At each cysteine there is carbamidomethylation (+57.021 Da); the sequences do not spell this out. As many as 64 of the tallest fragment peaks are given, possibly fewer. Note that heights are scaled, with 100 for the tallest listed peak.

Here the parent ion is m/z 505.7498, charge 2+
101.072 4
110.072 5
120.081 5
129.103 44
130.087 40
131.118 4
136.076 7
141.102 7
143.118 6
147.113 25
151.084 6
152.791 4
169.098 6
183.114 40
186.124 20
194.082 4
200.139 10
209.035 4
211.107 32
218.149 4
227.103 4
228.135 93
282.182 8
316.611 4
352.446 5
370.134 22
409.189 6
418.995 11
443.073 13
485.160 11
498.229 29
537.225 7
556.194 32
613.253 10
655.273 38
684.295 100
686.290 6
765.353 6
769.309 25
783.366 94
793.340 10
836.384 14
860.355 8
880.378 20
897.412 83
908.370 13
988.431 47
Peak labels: 147.113 = y1, 218.149 = y2, 613.253 = y6, 684.295 = y7, 783.366 = y8, 897.412 = y9, 228.135 = b2, 793.340 = b8, 129.103 = y1-18, 130.087 = y1-17, 765.353 = y8-18, 880.378 = y9-17, 211.107 = b2-17, 200.139 = a2
Leading candidate: LNVADNSGAK with a sodium ion in place of a proton (+21.982 Da) (unlocalised)
Est. probability: 90%
Observed mass: 1009.485 Da

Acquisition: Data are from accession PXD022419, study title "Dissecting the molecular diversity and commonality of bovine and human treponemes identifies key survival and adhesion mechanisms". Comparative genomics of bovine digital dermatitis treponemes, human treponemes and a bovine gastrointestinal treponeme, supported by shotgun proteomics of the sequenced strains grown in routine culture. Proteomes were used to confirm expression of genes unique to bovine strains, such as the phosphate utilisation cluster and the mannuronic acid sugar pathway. Sample conditions: material: cell pellet. The peptides come from proteins digested with trypsin. Instrument: Q Exactive.